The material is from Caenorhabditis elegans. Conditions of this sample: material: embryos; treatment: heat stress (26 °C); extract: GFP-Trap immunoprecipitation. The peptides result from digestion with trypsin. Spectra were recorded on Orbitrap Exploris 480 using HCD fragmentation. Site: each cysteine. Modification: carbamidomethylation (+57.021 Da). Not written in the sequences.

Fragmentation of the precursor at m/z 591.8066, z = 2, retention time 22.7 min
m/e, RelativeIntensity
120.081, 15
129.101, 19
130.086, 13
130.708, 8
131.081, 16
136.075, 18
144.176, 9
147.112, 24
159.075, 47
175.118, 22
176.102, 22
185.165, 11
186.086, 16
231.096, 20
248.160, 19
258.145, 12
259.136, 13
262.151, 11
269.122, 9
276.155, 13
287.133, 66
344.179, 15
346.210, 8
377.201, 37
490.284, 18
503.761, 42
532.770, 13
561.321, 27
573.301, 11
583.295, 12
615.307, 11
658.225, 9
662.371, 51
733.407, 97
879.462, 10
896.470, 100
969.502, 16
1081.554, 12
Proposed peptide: TGQYATALTEK
Probability: 0.90
Molecular formula: C51H83N13O19 | Calculated monoisotopic mass: 1181.5928 Da | Error: +4.9 ppm | Explained intensity: 80% | Bond coverage: 10 of 10 | Species: Caenorhabditis elegans | Neutral mass: 1181.599 Da
Identified fragments: y1 = 147.11; y2 = 276.16; y3 = 377.20; y4 = 490.28; y5 = 561.32; y6 = 662.37; y7 = 733.41; y8 = 896.47; y10 = 1081.55; b2 = 159.08; b3 = 287.13; y1-H2O = 129.10; y1-NH3 = 130.09; y2-H2O = 258.15; y9-H2O^2 = 503.76; y10-NH3^2 = 532.77; b3-H2O = 269.12; a2 = 131.08; a3 = 259.14; prec-NH3^2 = 583.30; internal GQ = 186.09; internal TE = 231.10; internal LTE = 344.18; immonium Y = 136.08